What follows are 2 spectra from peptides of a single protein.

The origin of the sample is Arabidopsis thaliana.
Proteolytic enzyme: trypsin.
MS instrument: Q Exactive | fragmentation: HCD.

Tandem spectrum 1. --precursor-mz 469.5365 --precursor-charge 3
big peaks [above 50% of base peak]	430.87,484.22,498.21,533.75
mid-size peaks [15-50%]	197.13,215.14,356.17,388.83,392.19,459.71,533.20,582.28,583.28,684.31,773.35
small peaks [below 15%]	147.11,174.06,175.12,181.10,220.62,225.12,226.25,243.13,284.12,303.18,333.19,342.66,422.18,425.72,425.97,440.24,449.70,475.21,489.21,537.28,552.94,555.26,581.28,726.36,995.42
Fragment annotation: y1 (175.12), y2 (303.18), y3 (440.24), y3^2+ (220.62), y4 (555.26), y5 (684.31), y5^2+ (342.66), y6^2+ (392.19), y7^2+ (449.70), y8^2+ (533.20), y9^3+ (388.83), b2 (243.13), y8-H3PO4^2+ (484.22), y9-H3PO4^2+ (533.75), b2-H2O (225.12), a2 (215.14)
Plausible peptides:
* EIVS(ph)DVEDHQR | 99%

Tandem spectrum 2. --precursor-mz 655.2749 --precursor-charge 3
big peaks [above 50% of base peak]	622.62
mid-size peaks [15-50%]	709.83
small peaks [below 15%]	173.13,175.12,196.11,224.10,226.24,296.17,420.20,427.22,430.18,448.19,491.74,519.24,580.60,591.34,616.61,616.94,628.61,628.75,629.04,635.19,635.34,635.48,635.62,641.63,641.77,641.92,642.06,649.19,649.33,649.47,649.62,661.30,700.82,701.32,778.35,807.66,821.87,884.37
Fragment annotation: y1 (175.12), y4 (591.34), y4^2+ (296.17), y6^2+ (427.22), y7^2+ (491.74), y10^2+ (661.30), y11^2+ (709.83), y12^2+ (778.35), y13^2+ (821.87), y14^3+ (580.60), y11-H2O^2+ (700.82), y11-NH3^2+ (701.32), b3-H3PO4 (224.10), b5-H3PO4 (448.19), b9-H3PO4 (884.37), p-H3PO4^3+ (622.62)
Plausible peptides:
* GS(ph)PSHPSHDEFDRYPR | 95%

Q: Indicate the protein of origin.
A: Protein ENHANCED DISEASE RESISTANCE 4 (EDR4, Q9FHK4).

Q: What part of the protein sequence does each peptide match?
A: GSPSHPSHDEFDRYPR (359-374), EIVSDVEDHQR (454-464).

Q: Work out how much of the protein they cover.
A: A total of 27 of 615 residues (4%).